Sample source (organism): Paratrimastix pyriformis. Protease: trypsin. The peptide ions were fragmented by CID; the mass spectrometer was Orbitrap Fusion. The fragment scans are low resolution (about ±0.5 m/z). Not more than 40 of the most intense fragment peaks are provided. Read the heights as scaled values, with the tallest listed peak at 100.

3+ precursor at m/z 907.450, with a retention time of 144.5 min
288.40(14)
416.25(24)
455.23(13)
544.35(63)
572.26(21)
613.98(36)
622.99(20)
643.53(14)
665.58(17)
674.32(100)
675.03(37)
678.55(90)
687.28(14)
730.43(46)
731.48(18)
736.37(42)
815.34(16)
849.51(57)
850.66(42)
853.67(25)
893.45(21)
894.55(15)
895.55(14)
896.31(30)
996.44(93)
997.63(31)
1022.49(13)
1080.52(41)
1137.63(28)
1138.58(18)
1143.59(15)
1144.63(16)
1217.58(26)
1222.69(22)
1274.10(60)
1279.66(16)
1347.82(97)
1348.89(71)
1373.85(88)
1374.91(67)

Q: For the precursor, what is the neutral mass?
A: Result 2719.328 Da; calc: (m/z − 1.00728) × 3.

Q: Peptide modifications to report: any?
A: Yes, list a TMT 6/10/11-plex tag on the N-terminus and oxidation on M7.

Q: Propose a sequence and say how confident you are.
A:
1. (tmt)-DYEVLFM(ox)TEPIDEYSVQQLR: 0.99

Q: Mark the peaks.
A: y11(2+) 674.32 | y11 1347.82 | b14(2+) or b6 996.44 | y11 13C 1348.89 | y4 544.35 | b19(2+) 1274.10 | b5 849.51 | y6 730.43 | b4 736.37 | y9 1137.63 | y3 416.25 | b7(2+) 572.26 | y7 893.45 | b8(2+) 622.99 | y6 13C 731.48 | y9 13C 1138.58 | y11-18(2+) 665.58 | b7 1143.59 | y7 13C 894.55 | y2 288.40 | y5 643.53 | y8 1022.49

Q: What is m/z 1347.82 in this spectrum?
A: At m/z 1347.82: y11, corresponding to the last 11 residues (PIDEYSVQQLR), charge 1+.